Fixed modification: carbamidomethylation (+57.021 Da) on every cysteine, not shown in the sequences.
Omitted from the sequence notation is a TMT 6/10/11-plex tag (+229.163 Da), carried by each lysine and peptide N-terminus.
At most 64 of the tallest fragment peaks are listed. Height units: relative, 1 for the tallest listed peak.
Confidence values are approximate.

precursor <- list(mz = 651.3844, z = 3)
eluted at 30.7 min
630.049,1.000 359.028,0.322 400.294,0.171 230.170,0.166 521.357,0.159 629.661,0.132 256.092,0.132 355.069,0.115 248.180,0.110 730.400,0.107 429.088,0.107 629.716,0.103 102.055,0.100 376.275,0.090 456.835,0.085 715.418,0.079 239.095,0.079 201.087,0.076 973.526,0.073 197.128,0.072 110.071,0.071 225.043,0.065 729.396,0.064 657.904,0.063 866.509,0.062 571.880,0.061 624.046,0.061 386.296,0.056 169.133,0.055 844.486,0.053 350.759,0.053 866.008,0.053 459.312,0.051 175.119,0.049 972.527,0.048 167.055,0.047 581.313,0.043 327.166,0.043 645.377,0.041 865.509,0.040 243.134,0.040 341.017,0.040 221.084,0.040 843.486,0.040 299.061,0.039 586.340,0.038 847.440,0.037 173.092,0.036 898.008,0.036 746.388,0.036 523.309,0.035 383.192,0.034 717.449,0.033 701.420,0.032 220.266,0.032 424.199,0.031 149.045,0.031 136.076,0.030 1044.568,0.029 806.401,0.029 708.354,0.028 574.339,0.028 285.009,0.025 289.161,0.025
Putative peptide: KLVLETGDDM[Oxidation]K (confident)
Chemical formula: C77[13C]12H153N16[15N]3O26S; Theoretical neutral mass: 1951.1268 Da; Error: +2.3 ppm; Matched intensity: 43%; Backbone bonds with an ion: 8 of 10; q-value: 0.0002; Protein: Nucleotide-binding protein DQK91_17750 (DQK91_17750, A0A6P1ZDF2); Organism: Oceanidesulfovibrio marinus; Observed mass: 1951.131 Da; Residues the ladder does not order: K1-L2, G7-D8
Explained peaks:
y1	376.28
y2	523.31
b2^2+	350.76
b3^2+	400.29
b4^2+	456.84
b5^2+	521.36
b6^2+	571.88
b8^2+	657.90
b9^2+	715.42
y2-CH4SO	459.31
y3-CH4SO	574.34
y5-CH4SO	746.39
prec-CH4SO^3+	630.05
prec-H2O^3+	645.38
Imm-E	102.06
whole tag	230.17

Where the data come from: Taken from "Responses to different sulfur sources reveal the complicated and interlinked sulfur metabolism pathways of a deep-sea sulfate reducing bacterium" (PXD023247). Organism: Oceanidesulfovibrio marinus. Digest: trypsin. Mass spectrometer Q Exactive Plus, fragmentation HCD.